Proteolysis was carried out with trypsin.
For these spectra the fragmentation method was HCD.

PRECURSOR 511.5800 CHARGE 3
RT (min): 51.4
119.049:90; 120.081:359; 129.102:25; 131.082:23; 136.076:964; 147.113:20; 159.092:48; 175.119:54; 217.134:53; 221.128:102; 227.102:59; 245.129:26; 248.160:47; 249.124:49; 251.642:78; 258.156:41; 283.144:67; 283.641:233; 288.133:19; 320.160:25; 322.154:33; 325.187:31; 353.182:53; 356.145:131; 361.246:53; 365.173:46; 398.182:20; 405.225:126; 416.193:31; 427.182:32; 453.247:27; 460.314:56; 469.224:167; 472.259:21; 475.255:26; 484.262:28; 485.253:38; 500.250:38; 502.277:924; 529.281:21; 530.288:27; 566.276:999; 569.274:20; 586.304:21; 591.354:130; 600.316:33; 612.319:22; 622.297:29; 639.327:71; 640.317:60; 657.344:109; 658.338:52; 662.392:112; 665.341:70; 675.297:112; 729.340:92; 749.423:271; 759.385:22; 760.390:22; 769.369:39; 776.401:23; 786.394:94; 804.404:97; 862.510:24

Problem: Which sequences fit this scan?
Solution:
* WTQLGAFYPFM(ox)R (confidence 90%)

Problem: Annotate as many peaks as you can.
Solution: 120.081 imm(F), 136.076 imm(Y), 159.092 imm(W), 175.119 y1, 217.134 PF-CO internal, 245.129 PF internal, 251.642 y4-CH4SO++, 258.156 y2-CH4SO, 283.641 y4++, 288.133 b2, 322.154 y2, 365.173 y5++, 398.182 b3-H2O, 405.225 y3-CH4SO, 416.193 b3, 469.224 y3, 502.277 y4-CH4SO, 529.281 b4, 566.276 y4, 569.274 b5-NH3, 586.304 b5, 639.327 b6-H2O, 665.341 y5-CH4SO, 729.340 y5, 786.394 b7-H2O, 804.404 b7

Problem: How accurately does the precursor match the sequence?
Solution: Expected m/z 511.5833; deviation -6.5 ppm.

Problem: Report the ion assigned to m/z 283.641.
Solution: Identity of m/z 283.641: y4++ - the last 4 residues (PFMR), charge 2+.

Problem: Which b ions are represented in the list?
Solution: b2, b3, b4, b5 and b7.